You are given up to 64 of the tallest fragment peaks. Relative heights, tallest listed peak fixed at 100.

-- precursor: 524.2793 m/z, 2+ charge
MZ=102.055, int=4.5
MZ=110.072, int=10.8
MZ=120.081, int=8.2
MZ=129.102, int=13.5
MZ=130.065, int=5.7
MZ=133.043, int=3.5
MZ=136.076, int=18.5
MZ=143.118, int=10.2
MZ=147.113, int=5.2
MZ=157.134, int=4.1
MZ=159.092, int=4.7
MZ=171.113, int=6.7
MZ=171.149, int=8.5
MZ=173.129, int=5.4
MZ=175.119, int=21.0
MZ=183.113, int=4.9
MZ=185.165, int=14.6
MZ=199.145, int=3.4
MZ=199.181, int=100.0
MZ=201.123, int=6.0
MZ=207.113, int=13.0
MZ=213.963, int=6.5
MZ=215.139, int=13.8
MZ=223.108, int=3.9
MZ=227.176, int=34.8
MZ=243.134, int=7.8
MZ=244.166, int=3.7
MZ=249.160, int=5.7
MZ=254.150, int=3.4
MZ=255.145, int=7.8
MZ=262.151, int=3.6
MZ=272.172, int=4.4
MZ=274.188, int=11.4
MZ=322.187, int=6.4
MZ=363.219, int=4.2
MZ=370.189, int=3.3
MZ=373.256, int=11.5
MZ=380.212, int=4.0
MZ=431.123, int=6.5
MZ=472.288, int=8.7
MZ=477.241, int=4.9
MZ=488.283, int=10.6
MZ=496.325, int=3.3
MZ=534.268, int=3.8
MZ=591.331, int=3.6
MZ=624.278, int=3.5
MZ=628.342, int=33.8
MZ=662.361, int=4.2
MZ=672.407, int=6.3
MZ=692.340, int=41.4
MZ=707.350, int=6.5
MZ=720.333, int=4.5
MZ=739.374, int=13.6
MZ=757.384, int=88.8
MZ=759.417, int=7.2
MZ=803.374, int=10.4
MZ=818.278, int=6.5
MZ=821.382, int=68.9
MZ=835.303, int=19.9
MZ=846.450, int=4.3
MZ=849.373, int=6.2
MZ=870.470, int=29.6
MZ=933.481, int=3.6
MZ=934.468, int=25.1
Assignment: ILEGM[Oxidation]DVVR
Confidence: 0.99
Other contenders: none close
Chemical formula: C44H78N12O15S
Monoisotopic mass: 1046.5430 Da
Backbone bonds with an ion: 7 of 8
Source protein: Peptidyl-prolyl cis-trans isomerase (ppib.S, Q5XGR3)
Organism: Xenopus laevis
Precursor neutral mass: 1046.544 Da
Residues whose order the peaks leave open: G4-M5
Matched peaks:
  175.119 y(1)
  274.188 y(2)
  373.256 y(3)
  488.283 y(4)
  692.340 y(6)
  821.382 y(7)
  934.468 y(8)
  227.176 b(2)
  628.342 y(6)-CH4SO
  757.384 y(7)-CH4SO
  803.374 y(7)-H2O
  870.470 y(8)-CH4SO
  199.181 a(2)
  171.149 internal VV-CO
  199.145 internal VV
  215.139 internal LE-CO
  243.134 internal LE
  102.055 imm E

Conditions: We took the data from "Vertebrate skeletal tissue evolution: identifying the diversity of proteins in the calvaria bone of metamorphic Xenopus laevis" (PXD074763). Species of origin: Xenopus laevis. Sample conditions: material: calvaria bone (frontoparietal); time: stage NF60 (metamorphic tadpole). The peptides come from proteins digested with trypsin. Instrument: Q Exactive HF-X, HCD.